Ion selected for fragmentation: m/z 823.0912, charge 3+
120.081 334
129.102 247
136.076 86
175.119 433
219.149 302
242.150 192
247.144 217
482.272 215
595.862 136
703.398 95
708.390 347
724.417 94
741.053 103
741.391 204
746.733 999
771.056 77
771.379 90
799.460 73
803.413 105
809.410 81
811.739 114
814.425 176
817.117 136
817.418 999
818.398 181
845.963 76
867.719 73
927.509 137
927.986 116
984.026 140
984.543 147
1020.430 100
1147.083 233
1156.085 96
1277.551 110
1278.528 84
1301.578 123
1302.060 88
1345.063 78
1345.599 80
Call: NDDRLYNEQEFVKIMQLRR
How sure: 90%
Mods: none
Elemental formula: C106H171N33O33S
Precursor error: +3.2 ppm
Matched intensity: 55%
Backbone bonds with an ion: 8 of 18
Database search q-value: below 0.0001
Taxon: Akkermansia muciniphila
Observed mass: 2466.252 Da
Stretches of unproven order: N1-D2, L5-Y6, N7-E8, Q9-E10, F11-I14, M15-R18
Explained peaks: 120.081: immonium F; 136.076: immonium Y; 175.119: y_1; 595.862: y_9(2+); 703.398: y_5; 708.390: y_16(3+); 724.417: y_11(2+); 746.733: y_17(3+); 799.460: y_6-NH3; 817.418: prec-NH3(3+); 845.963: y_13(2+); 984.026: y_15(2+); 1020.430: b_8; 1147.083: b_18(2+); 1277.551: b_10

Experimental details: The biological source of the sample is Akkermansia muciniphila ATCC BAA-835. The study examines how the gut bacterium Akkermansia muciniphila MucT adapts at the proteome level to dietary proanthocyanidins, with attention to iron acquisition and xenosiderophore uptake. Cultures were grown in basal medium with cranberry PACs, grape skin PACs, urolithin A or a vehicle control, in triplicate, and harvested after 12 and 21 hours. Sample conditions: strain: MucT (ATCC BAA-835); material: cells; medium: basal medium; treatment: vehicle control; time: 21 h. Enzyme: trypsin. Measured on Orbitrap Exploris 480 (HCD).